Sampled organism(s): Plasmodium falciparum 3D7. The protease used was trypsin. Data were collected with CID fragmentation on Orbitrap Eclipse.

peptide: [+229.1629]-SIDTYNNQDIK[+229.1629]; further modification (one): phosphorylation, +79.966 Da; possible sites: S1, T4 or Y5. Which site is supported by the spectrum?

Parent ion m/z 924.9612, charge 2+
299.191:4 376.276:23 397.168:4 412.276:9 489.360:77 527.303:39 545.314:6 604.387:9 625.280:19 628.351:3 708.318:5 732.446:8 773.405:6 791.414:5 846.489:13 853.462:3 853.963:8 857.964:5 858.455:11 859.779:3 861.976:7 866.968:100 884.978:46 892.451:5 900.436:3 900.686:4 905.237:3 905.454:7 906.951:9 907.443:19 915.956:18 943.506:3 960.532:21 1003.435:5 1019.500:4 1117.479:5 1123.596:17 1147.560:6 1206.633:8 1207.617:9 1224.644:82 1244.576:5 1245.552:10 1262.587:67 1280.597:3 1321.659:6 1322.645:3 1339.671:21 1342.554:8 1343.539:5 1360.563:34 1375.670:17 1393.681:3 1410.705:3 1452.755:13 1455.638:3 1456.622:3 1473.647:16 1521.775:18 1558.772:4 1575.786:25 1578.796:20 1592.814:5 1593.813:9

S1 bears the modification, and the peptide is [+229.1629]-S[+79.9663]IDTYNNQDIK[+229.1629]. b3 at 625.280, y8 at 1224.644 and y9 at 1339.671: consistent with S1, not with T4. There is a fit between b3 at 625.280, y8 at 1224.644 and y9 at 1339.671 and S1, and none between b3 at 625.280, y8 at 1224.644 and y9 at 1339.671 and Y5.

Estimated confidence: 99%
What each peak is: 376.276 = y1 | 489.360 = y2 | 604.387 = y3 | 732.446 = y4 | 846.489 = y5 | 960.532 = y6 | 1123.596 = y7 | 1224.644 = y8 | 1339.671 = y9 | 1452.755 = y10 | 397.168 = b1 | 625.280 = b3 | 1003.435 = b6 | 1117.479 = b7 | 1360.563 = b9 | 1473.647 = b10 | 943.506 = y6-17 | 1206.633 = y8-18 | 1207.617 = y8-17 | 1321.659 = y9-18 | 1322.645 = y9-17 | 412.276 = b2-98 | 527.303 = b3-98 | 628.351 = b4-98 | 708.318 = b4-18 | 791.414 = b5-98 | 905.454 = b6-98 | 1019.500 = b7-98 | 1147.560 = b8-98 | 1262.587 = b9-98 | 1342.554 = b9-18 | 1343.539 = b9-17 | 1375.670 = b10-98 | 1455.638 = b10-18 | 1456.622 = b10-17 | 915.956 = precursor-18^2